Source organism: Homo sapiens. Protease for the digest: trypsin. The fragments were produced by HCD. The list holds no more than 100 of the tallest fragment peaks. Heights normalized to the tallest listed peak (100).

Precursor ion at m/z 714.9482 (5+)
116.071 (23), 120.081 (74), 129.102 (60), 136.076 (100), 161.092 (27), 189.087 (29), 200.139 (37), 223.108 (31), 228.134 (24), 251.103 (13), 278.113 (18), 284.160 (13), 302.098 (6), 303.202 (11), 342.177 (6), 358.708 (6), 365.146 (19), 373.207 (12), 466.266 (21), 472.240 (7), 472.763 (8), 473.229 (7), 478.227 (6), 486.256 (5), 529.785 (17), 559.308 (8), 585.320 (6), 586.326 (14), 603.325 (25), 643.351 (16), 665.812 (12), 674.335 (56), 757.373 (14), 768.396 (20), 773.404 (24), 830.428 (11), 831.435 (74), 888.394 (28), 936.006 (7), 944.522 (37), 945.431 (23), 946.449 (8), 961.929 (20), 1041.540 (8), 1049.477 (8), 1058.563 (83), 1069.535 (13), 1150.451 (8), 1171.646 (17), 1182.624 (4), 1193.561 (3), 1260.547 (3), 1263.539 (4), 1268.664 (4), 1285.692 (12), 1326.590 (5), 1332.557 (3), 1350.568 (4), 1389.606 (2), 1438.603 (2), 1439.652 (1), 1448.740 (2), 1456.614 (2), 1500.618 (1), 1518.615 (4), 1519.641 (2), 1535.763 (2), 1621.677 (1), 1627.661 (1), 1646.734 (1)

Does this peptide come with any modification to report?
No, none to report.

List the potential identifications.
1. STLKEDVGDEGEEEKEFISYNINIDIHYGVK: almost certain, 99%

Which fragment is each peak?
imm. F at 120.081, y1-H2O at 129.102, imm. Y at 136.076, a2 at 161.092, b2 at 189.087, NI-CO internal at 200.139, SY-CO internal at 223.108, NI internal at 228.134, SY internal at 251.103, YN internal at 278.113, b3-H2O at 284.160, GDE internal at 302.098, y3 at 303.202, NIN internal at 342.177, y6^2 at 358.708, SYN internal at 365.146, y4 at 466.266, KEDV internal at 472.240, y8^2 at 472.763, b9^2 at 473.229, ISYN internal at 478.227, LKED internal at 486.256, y9^2 at 529.785, b5 at 559.308, y10^2 at 586.326, y5 at 603.325, y11^2 at 643.351, b6 at 674.335, y13^2 at 768.396, b7 at 773.404, b8 at 830.428, y7 at 831.435, b16^2 at 888.394, y8 at 944.522, b17^2 at 961.929, y9-NH3 at 1041.540, y9 at 1058.563, y10 at 1171.646, b12 at 1260.547, y11-NH3 at 1268.664, y11 at 1285.692, b13 at 1389.606, y12 at 1448.740, b15 at 1646.734

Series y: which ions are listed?
y3, y4, y5, y6, y7, y8, y9, y10, y11, y12 and y13.

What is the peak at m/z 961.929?
That peak, m/z 961.929, is b17^2: the first 17 residues (STLKEDVGDEGEEEKEF), charge 2+.

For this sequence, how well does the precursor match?
From the calculated m/z, 714.9483, an error of -0.1 ppm follows.

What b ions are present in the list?
b2, b5, b6, b7, b8, b9, b12, b13, b15, b16 and b17.